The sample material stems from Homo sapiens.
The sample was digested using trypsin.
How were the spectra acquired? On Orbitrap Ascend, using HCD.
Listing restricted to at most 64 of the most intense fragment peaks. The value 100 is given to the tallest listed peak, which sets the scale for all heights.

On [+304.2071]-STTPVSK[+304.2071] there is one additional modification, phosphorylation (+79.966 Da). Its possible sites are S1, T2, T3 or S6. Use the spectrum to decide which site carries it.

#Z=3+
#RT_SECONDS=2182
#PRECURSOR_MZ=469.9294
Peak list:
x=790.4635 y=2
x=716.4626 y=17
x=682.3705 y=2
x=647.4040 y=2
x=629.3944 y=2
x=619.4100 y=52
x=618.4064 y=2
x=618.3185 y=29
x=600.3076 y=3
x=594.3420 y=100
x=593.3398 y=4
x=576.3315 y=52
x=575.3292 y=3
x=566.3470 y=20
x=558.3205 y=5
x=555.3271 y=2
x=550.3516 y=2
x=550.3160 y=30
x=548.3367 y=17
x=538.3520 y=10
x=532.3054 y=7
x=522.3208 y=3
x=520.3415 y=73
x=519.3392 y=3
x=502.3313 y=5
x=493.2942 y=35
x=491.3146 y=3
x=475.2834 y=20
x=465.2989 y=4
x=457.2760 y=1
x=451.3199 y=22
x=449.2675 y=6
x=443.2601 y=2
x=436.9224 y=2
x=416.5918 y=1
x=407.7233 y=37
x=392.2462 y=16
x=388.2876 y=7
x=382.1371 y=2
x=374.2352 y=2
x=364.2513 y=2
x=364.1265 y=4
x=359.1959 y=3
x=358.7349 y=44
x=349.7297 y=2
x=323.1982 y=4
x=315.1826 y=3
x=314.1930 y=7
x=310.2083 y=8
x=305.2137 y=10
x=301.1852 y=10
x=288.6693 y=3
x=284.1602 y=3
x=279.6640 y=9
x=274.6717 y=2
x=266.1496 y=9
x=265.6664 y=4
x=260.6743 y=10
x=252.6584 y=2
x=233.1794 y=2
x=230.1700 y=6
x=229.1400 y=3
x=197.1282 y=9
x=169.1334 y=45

The peptide is [+304.2071]-STTPVS[+79.9663]K[+304.2071], with the modification on S6. Checked against y4++ at 407.7233, b3 at 594.3420 and y2 at 618.3185: S6 fits, no fit for T3. Localization to S6 is in line with y4++ at 407.7233, b2 at 493.2942 and b3 at 594.3420; localization to T2 is not. The site that agrees with y4++ at 407.7233, b2 at 493.2942 and b3 at 594.3420 is S6 and not S1.

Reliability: firm
Peak identities: int(PV-CO) (169.1334) | int(PV) (197.1282) | y2-H3PO4++ (260.6743) | tag ion (305.2137) | y3-H3PO4++ (310.2083) | y4-H3PO4++ (358.7349) | y3++ (359.1959) | int(PVS[+79.9663]) (364.1265) | a1 (364.2513) | b1 (392.2462) | y4++ (407.7233) | y1 (451.3199) | a2 (465.2989) | b2-H2O (475.2834) | b2 (493.2942) | y2-H3PO4 (520.3415) | a3 (566.3470) | b3-H2O (576.3315) | b3 (594.3420) | y2-H2O (600.3076) | y2 (618.3185) | y3-H3PO4 (619.4100) | y4-H3PO4 (716.4626) | b5 (790.4635)